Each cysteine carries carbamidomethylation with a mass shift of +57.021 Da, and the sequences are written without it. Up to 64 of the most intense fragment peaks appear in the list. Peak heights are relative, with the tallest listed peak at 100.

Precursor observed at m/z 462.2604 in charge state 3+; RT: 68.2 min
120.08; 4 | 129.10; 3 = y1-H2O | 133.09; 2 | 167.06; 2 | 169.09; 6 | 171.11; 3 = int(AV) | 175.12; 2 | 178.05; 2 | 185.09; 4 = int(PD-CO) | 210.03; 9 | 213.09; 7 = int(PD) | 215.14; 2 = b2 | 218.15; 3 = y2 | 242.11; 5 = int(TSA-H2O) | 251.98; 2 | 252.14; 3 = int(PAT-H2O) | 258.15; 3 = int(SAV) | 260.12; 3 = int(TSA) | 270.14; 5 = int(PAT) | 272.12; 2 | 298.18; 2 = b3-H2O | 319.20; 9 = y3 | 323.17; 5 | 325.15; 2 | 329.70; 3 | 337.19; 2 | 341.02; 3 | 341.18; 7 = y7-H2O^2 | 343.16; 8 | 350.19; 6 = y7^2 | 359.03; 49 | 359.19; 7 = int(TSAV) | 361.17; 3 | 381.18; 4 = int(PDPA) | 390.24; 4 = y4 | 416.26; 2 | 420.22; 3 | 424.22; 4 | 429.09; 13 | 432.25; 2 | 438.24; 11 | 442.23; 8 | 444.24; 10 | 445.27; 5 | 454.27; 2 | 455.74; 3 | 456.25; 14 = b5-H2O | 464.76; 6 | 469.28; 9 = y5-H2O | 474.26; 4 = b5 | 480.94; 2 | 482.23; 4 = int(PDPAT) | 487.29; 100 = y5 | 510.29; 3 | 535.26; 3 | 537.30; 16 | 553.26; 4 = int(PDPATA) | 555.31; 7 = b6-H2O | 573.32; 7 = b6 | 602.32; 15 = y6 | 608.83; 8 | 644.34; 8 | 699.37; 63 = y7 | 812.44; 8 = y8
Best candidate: LTTSAVLPDPATAK, probability 0.99
Molecular formula: C61H105N15O21
Precursor error: -1.1 ppm
Share of listed intensity explained: 60%
Backbone bonds with an ion: 9 of 13
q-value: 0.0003
Protein: Uncharacterized protein (CHLRE_05g241950v5, A8I528)
Residues the ladder does not order: L1-T2, T3-A5, A13-K14

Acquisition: The sample comes from Chlamydomonas reinhardtii. Sample conditions: material: isolated lipid droplets; treatment: nitrogen starvation; genotype: abhd1-2 knockout. Digest: trypsin. Instrument used: Q Exactive HF.